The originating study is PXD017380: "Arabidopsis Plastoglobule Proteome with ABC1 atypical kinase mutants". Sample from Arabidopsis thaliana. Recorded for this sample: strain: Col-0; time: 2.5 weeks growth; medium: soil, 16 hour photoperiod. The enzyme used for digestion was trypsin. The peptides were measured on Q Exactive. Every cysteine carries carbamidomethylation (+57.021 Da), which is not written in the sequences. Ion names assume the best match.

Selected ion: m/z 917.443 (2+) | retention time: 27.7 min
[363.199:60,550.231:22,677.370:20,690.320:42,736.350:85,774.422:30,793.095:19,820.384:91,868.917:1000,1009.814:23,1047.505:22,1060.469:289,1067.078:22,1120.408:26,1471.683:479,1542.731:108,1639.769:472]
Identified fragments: y18²⁺ = 868.92 | y15 = 1471.68 | y17 = 1639.77 | y10 = 1060.47 | y16 = 1542.73 | y17²⁺ = 820.38 | y15²⁺ = 736.35 | b4 = 363.20 | y6 = 690.32 | b9 = 774.42
Top candidate: PPPAPSGGLPGTDNSDQAR
Confidence: very likely
Elemental formula: C76H120N24O29 | Bond coverage: 6 of 18 | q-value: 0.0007 | Observed mass: 1832.871 Da | Termini: one end was not made by the enzyme | Order not fixed by the main ion series: P5-L9, P10-D13, N14-R19